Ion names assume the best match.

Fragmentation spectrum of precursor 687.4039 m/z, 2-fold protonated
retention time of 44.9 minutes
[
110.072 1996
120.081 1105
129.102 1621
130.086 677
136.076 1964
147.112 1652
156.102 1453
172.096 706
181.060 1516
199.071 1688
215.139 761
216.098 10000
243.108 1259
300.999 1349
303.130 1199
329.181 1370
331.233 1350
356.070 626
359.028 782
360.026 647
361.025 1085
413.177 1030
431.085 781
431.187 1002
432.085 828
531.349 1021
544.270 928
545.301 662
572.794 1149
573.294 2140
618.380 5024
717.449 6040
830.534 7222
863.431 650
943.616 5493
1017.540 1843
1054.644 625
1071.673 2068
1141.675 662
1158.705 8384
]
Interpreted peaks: [(147.112, "y1"), (331.233, "y3"), (531.349, "y4"), (618.380, "y5"), (717.449, "y6"), (830.534, "y7"), (943.616, "y8"), (1071.673, "y9"), (1158.705, "y10"), (216.098, "b2"), (303.130, "b3"), (431.187, "b4"), (544.270, "b5"), (129.102, "y1-H2O"), (130.086, "y1-NH3"), (1054.644, "y9-NH3"), (1141.675, "y10-NH3"), (199.071, "b2-NH3"), (413.177, "b4-H2O"), (329.181, "SQL internal")]
Sequences that fit:
* SQSQLLVSK[Lactyl]ALK (strong)
Theoretical neutral mass: 1372.7926 Da
Mass error: +0.5 ppm
Backbone bonds with an ion: 9 of 11
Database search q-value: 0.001
Neutral mass: 1372.793 Da
Cleavage: one end was not made by the enzyme

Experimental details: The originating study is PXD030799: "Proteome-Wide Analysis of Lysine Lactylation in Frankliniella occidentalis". Species sampled: Frankliniella sp. BIOUG14947-G11. Experimental condition: material: whole insect; extract: anti-lactyllysine immunoaffinity enrichment. Proteins were cut into peptides with trypsin. Setup: Q Exactive HF, HCD.